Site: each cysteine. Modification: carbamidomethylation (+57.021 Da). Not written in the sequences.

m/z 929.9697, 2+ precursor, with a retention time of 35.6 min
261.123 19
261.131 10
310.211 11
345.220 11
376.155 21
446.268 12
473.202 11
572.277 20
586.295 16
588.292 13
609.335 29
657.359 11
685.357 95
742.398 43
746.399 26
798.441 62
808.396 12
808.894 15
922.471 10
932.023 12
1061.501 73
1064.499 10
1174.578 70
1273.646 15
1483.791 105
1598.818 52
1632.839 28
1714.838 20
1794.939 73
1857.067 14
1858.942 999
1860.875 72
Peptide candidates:
- IM[+15.9949]DPLVIGEEHYTVAR (very high, 99%)
Calculated monoisotopic mass: 1857.9295 Da | Mass error: -2.5 ppm | Cleavages seen: 10 of 15 | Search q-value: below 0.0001 | Taxon: Caulobacter vibrioides | Precursor neutral mass: 1857.925 Da | Order taken from the database: I1-M2, G8-E10, V14-R16
Explained peaks: 345.22: y3 +VAR | 446.27: y4 +T | 609.34: y5 +Y | 746.40: y6 +H | 1061.50: y9 +GEE | 1174.58: y10 +I | 1273.65: y11 +V | 1483.79: y13 +PL | 742.40: y13^2 | 1598.82: y14 +D | 261.12: b2 +IM[+15.9949] | 376.16: b3 +D | 473.20: b4 +P | 586.30: b5 +L | 685.36: b6 +V | 798.44: b7 +I | 657.36: a6 | 1858.94: prec | 310.21: internal-PLV

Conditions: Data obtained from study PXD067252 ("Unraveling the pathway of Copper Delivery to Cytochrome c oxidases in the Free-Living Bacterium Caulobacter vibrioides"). Biological source: Caulobacter vibrioides NA1000. Conditions of this sample: strain: NA1000; material: whole cells. The proteins underwent trypsin digestion. Mass spectrometer: timsTOF Pro.